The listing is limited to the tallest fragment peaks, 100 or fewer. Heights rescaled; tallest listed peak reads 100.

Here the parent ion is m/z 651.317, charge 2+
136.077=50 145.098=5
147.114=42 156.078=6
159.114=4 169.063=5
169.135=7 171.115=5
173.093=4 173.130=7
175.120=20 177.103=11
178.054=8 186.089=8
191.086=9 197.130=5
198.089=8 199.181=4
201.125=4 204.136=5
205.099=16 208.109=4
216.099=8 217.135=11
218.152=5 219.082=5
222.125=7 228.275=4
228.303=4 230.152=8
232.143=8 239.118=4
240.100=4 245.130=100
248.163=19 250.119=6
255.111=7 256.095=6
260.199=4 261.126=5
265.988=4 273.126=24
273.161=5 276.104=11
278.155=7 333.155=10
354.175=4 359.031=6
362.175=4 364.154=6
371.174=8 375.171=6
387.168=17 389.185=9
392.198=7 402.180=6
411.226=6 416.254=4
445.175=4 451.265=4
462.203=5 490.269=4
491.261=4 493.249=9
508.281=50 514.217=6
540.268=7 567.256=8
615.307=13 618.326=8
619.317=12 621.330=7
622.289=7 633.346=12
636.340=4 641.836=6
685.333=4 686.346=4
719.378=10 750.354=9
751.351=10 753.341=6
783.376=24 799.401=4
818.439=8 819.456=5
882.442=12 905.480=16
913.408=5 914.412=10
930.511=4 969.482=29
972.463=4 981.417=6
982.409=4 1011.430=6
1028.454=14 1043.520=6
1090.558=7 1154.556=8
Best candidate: FGQSVM[+15.9949]QPYTK (99%)
Mods: oxidation on M6; Elemental formula: C58H88N14O18S; Calculated monoisotopic mass: 1300.6122 Da; Explained intensity: 39%; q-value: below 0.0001; Source protein: Exportin-2 (A0A8R2ANK0); Neutral mass: 1300.619 Da
Peak identities:
| m/z | ion |
|---|---|
| 136.077 | immonium Y |
| 147.114 | y1 |
| 177.103 | a2 |
| 205.099 | b2 |
| 230.152 | y2-H2O |
| 248.163 | y2 |
| 333.155 | b3 |
| 362.175 | int(PYT) |
| 375.171 | int(VM[+15.9949]Q) |
| 389.185 | int(QPY) |
| 402.180 | b4-H2O |
| 411.226 | y3 |
| 462.203 | int(QSVM[+15.9949]) |
| 490.269 | y4-H2O |
| 508.281 | y4 |
| 540.268 | y9-H2O++ |
| 618.326 | y5-H2O |
| 619.317 | y5-NH3 |
| 636.340 | y5 |
| 719.378 | y6-CH4SO |
| 783.376 | y6 |
| 882.442 | y7 |
| 905.480 | y8-CH4SO |
| 969.482 | y8 |
| 1090.558 | y10-CH4SO |
| 1154.556 | y10 |

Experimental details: Source species: Bombyx mori. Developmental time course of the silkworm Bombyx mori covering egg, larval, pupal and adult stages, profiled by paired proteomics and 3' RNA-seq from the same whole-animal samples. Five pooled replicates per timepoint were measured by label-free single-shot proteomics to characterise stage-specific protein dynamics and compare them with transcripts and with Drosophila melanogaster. Recorded for this sample: material: whole animal; time: egg, freshly laid (white); stage: egg. Peptides were produced with trypsin as the protease. Instrument used: Orbitrap Exploris 480. Fragmentation used: HCD.